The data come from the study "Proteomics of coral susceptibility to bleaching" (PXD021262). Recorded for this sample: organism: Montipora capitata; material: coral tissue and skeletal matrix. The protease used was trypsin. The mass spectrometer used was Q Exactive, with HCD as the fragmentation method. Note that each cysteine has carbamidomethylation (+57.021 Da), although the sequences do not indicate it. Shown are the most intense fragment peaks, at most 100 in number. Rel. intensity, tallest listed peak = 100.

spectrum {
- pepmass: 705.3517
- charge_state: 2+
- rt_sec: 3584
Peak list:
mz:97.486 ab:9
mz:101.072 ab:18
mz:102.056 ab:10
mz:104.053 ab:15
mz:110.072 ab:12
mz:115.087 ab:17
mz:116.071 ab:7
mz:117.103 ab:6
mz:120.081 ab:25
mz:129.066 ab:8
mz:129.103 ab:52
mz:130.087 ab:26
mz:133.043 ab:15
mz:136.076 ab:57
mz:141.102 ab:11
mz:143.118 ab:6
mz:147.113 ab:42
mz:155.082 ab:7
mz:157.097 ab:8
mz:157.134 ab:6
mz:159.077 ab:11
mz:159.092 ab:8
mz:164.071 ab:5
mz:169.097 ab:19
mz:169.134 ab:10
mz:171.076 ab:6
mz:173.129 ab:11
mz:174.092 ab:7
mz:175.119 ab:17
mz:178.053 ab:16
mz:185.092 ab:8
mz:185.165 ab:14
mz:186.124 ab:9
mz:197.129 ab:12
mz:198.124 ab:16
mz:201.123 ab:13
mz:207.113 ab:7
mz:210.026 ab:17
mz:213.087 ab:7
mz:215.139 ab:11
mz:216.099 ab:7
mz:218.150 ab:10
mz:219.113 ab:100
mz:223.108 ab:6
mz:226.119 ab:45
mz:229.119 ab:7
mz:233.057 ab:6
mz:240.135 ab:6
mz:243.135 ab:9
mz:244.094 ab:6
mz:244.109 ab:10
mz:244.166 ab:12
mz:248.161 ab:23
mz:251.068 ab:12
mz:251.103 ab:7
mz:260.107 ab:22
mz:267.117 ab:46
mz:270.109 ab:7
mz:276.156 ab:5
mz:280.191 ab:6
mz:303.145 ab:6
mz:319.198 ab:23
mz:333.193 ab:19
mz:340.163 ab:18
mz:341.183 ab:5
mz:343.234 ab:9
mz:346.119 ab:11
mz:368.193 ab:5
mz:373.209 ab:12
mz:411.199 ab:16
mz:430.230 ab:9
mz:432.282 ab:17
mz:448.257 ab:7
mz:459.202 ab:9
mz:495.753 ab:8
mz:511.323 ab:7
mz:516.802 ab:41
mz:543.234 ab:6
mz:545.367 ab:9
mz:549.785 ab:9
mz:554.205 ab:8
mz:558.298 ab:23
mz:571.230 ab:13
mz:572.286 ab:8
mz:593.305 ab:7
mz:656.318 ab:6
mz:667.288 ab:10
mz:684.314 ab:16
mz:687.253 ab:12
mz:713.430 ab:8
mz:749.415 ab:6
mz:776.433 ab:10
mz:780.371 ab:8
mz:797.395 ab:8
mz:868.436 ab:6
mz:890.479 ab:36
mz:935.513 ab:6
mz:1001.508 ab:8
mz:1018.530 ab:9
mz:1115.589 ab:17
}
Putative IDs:
1. YMPQNACIIATK, 99%
Modified residues: only the fixed ones | Mass error: +3.2 ppm | Bond coverage: 9 of 11 | Neutral mass: 1408.689 Da | Residues the ladder does not order: Y1-M2, A6-C7
Peak annotations: 136.076 immonium Y, 129.103 y1-H2O, 267.117 a2, 147.113 y1, 890.479 y8, 130.087 y1-NH3, 558.298 y10 2+, 319.198 y3, 248.161 y2, 340.163 internal PQN, 101.072 immonium Q, 432.282 y4, 1115.589 y10, 411.199 internal PQNA, 684.314 internal PQNACI, 133.043 immonium C(cam), 104.053 immonium M, 571.230 internal PQNAC, 346.119 internal NAC, 776.433 y7, 1018.530 y9, 545.367 y5, 549.785 y10-NH3 2+, 459.202 internal NACI, 1001.508 y9-NH3